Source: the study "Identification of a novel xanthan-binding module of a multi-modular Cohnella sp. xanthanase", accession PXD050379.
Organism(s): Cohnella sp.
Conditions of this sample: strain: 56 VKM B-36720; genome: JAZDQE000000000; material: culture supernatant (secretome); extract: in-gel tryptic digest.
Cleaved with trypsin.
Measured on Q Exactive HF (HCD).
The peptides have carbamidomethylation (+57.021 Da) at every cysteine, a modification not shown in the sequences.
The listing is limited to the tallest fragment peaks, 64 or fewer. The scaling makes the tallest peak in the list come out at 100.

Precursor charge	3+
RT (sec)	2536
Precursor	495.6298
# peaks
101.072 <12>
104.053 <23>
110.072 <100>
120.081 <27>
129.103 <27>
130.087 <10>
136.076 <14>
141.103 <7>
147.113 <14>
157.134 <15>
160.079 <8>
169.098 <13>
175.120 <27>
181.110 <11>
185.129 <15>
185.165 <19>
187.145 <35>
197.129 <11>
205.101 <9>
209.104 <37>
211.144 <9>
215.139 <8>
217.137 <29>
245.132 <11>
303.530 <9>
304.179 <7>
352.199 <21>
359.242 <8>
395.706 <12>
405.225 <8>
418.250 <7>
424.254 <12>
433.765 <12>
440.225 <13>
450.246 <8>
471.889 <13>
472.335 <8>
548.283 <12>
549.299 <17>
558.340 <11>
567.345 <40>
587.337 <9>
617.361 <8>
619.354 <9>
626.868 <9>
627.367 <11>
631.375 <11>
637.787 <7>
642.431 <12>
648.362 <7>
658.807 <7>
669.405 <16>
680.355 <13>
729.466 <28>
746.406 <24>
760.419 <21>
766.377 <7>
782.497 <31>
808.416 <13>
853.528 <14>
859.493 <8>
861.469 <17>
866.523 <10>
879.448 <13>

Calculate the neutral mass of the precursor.
The value is 1483.868 Da, the product of (m/z − 1.00728) and 3.

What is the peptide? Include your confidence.
TLHPAVHSGLLAIR - 99%

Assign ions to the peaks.
y1 (175.120) | y3 (359.242) | y6 (642.431) | y7 (729.466) | y8 (866.523) | y8++ (433.765) | y11++ (567.345) | y12+++ (424.254) | b2 (215.139) | b3 (352.199) | b6 (619.354) | y11-H2O++ (558.340) | y12-H2O++ (626.868) | y12-NH3++ (627.367) | b2-H2O (197.129) | a2 (187.145) | int(HPAV) (405.225) | imm(H) (110.072)